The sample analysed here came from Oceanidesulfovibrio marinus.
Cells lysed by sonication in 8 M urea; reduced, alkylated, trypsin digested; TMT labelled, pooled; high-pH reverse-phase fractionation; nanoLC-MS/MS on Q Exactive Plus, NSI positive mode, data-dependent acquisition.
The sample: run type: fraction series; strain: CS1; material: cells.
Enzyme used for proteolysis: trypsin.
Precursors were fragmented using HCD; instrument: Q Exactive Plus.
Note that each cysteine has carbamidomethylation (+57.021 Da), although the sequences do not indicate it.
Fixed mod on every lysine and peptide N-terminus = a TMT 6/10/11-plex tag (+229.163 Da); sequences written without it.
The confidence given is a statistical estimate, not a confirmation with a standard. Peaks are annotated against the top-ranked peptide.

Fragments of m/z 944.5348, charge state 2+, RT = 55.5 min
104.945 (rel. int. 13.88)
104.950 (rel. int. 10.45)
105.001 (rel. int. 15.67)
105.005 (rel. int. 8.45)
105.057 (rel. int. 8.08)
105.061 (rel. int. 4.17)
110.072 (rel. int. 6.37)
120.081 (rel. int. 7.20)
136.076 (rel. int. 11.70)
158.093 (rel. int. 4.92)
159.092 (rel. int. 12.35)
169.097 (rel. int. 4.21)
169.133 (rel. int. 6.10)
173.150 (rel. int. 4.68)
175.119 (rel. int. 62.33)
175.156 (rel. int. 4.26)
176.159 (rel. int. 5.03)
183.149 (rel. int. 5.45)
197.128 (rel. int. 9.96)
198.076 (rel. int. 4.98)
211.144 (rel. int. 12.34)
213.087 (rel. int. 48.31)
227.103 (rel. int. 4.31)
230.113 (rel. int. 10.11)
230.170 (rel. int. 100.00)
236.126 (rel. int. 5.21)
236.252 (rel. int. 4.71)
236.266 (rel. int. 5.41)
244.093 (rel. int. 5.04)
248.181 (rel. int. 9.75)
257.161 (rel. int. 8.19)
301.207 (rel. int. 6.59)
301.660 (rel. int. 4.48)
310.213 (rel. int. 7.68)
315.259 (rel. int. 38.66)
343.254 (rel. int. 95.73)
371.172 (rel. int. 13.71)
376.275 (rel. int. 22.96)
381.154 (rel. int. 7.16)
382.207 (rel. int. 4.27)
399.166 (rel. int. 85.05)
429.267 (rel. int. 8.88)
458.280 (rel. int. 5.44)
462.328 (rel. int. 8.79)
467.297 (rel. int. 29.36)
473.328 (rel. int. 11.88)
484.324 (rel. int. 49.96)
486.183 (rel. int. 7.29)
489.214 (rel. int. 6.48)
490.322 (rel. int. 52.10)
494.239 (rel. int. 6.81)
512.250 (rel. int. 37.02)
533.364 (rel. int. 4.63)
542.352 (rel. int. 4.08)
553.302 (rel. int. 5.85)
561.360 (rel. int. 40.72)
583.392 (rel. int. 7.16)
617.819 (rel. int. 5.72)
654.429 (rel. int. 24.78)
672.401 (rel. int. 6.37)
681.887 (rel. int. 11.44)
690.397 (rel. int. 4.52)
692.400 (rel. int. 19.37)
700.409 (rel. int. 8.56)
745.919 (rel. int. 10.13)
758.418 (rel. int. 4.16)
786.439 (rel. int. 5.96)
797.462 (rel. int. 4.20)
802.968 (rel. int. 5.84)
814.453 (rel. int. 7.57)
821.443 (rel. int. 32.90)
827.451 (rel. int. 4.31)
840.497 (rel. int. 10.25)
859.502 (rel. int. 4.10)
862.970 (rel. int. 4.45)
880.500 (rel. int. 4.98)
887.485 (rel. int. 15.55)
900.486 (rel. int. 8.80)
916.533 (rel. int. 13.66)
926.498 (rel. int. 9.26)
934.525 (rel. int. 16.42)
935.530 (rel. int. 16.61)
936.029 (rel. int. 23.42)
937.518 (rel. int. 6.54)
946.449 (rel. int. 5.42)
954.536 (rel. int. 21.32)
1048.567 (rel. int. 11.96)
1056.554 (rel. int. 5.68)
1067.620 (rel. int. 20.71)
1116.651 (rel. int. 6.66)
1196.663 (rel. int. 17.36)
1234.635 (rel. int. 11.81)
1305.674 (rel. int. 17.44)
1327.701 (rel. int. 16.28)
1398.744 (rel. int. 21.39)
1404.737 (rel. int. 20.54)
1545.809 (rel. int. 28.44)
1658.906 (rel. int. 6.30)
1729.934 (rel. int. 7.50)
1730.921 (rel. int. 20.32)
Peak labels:
230.170	intact tag
343.254	b1
175.119	y1
490.322	b2
484.324	y4
561.360	b3
315.259	a1
821.443	b5
467.297	y4-NH3
1545.809	y14
654.429	y6
936.029	p-H2O²⁺ isotope
1398.744	y13
954.536	y9
1067.620	y10
1404.737	b11
692.400	b4
1305.674	b10
1196.663	y11
935.530	p-H2O²⁺
934.525	b6
1327.701	y12
211.144	internal-PL
1048.567	b7
1234.635	b9
840.497	y8
197.128	internal-VP
462.328	a2
257.161	y2-NH3
310.213	internal-VPL
120.081	imm F
583.392	y5
937.518	y9-NH3
169.133	internal-VP-CO
183.149	internal-PL-CO
158.093	y1-NH3
533.364	a3
First choice: LFAMEINGEAVPLVR, 99%
Modifications: only the fixed ones
Error: +3.2 ppm
Explained intensity: 58%
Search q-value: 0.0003
Neutral mass: 1887.055 Da
Order not fixed by the main ion series: G8-E9, P12-V14